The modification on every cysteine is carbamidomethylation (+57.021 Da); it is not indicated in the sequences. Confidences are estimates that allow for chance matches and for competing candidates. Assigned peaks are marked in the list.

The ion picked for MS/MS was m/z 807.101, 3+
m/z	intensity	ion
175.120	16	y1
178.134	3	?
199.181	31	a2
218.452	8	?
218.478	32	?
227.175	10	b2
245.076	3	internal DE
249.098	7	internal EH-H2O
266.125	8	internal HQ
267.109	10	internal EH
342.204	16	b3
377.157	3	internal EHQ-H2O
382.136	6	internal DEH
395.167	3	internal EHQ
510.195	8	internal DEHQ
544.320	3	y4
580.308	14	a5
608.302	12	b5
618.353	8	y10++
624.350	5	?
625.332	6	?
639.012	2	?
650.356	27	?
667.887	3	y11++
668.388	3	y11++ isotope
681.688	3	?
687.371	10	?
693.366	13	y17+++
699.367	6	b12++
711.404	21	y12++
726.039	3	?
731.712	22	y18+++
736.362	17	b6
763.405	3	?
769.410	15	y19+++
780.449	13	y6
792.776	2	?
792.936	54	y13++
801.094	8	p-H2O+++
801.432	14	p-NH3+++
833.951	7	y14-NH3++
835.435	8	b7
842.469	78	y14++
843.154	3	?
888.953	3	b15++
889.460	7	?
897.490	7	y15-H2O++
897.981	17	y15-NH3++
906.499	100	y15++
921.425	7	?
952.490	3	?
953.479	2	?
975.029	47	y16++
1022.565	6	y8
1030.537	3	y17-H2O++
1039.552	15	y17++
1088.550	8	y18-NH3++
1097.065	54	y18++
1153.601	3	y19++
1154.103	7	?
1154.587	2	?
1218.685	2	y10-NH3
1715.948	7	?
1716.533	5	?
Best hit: LLDEHQVYSVGRLEHVQQLR
Estimated confidence: 0.99
Calculated monoisotopic mass: 2418.2768 Da
Bond coverage: 15 of 19
Measured neutral mass: 2418.281 Da

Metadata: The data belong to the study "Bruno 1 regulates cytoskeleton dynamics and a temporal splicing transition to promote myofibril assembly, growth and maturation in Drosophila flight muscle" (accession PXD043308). Species of origin: Drosophila melanogaster. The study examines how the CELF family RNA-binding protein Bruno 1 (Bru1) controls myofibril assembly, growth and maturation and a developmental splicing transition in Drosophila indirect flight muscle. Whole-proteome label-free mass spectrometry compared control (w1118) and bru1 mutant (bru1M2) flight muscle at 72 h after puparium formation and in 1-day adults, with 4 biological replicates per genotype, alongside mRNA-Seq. Conditions of this sample: material: flight muscle. The proteins underwent trypsin digestion. Acquired on Q Exactive HF with HCD.